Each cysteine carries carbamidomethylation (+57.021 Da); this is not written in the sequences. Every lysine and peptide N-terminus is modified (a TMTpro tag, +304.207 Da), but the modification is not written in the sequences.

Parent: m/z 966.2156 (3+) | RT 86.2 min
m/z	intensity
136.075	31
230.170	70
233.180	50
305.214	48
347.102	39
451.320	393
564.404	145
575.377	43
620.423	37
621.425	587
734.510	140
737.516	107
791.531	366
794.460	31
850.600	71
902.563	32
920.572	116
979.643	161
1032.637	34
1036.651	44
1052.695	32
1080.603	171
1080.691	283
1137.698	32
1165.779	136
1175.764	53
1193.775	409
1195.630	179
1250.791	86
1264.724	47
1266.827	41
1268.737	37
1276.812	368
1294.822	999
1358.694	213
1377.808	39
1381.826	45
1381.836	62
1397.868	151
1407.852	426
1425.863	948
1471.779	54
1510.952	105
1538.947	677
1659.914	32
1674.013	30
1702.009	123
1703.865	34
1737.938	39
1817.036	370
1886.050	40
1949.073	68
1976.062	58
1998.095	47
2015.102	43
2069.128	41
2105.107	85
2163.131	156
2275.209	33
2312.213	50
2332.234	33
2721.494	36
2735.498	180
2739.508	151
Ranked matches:
1. KIETITMIYDCEGLGLK (confident, 99%)
Calculated monoisotopic mass: 2895.6271 Da; Bonds covered: 16 of 16; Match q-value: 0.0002; Source protein: SEC14-like protein 2 (Sec14l2, Q99MS0); Residues: 145-161; Species: Rattus norvegicus; Neutral mass: 2895.625 Da; Order taken from the database: none
Labelled peaks: 451.32 = y1, 564.40 = y2, 621.43 = y3, 734.51 = y4, 791.53 = y5, 920.57 = y6, 1080.60 = y7, 1195.63 = y8, 1358.69 = y9, 1471.78 = y10, 1703.87 = y12, 737.52 = b1, 850.60 = b2, 979.64 = b3, 1080.69 = b4, 1193.78 = b5, 1294.82 = b6, 1425.86 = b7, 1538.95 = b8, 1702.01 = b9, 1817.04 = b10, 2163.13 = b13, 902.56 = y6-H2O, 1175.76 = b5-H2O, 1276.81 = b6-H2O, 1407.85 = b7-H2O, 1052.70 = a4, 1165.78 = a5, 1266.83 = a6, 1397.87 = a7, 1510.95 = a8, 1674.01 = a9, 347.10 = internal CEG, 136.08 = Y immonium, 305.21 = cleaved tag

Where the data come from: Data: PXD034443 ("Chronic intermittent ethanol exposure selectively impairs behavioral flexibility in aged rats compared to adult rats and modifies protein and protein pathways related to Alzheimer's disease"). The sample was obtained from Rattus norvegicus. Experimental condition: material: hippocampus; time: aged (70 weeks old at start); tmt mix: ethanol gavage and water gavage rats; fraction: 11. Peptides were produced with trypsin as the protease. Run on Q Exactive HF.